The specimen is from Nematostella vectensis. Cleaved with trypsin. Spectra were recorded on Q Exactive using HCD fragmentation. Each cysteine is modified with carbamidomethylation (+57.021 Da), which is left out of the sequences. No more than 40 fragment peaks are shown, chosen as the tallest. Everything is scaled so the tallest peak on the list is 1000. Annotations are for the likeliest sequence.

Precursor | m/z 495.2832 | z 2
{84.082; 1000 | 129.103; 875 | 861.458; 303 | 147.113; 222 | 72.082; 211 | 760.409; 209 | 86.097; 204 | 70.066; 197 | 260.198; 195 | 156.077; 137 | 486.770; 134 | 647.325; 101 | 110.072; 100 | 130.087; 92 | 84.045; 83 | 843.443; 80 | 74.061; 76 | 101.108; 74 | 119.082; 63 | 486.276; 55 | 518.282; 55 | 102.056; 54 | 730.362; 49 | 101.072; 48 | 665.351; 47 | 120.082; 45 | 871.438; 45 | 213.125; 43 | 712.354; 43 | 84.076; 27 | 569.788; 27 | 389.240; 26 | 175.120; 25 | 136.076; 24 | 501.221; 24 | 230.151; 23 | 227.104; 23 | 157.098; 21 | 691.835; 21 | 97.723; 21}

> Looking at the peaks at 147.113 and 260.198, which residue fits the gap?
The interval measures 113.085 and matches leucine or isoleucine (L/I), residue mass 113.084.

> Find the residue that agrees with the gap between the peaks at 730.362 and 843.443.
Observed 113.081, residue mass 113.084, matched to leucine or isoleucine (L/I).

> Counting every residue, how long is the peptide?
Residues: 8.

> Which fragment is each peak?
147.11 [y1+ +K], 260.20 [y2+ +L], 389.24 [y3+ +E], 518.28 [y4+ +E], 647.33 [y5+ +E], 760.41 [y6+ +I], 861.46 [y7+ +T], 230.15 [b2+ +KT], 730.36 [b6+], 843.44 [b7+ +L], 129.10 [y1-H2O+], 130.09 [y1-NH3+], 213.13 [b2-NH3+], 712.35 [b6-H2O+], 101.11 [a1+], 486.28 [parent-H2O++], 486.77 [parent-NH3++], 501.22 [int. IEEE], 74.06 [immonium T], 84.05 [immonium E-H2O], 84.08 [immonium K-NH3], 86.10 [immonium L/I], 102.06 [immonium E]

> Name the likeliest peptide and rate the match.
KTIEEELK
Reliability: 0.99

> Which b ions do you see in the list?
b2, b6 and b7.

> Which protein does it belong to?
14-3-3 domain-containing protein (NEMVEDRAFT_v1g104509, A7S4S2), residues 88 to 95.

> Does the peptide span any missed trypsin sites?
It contains 1, located after K1.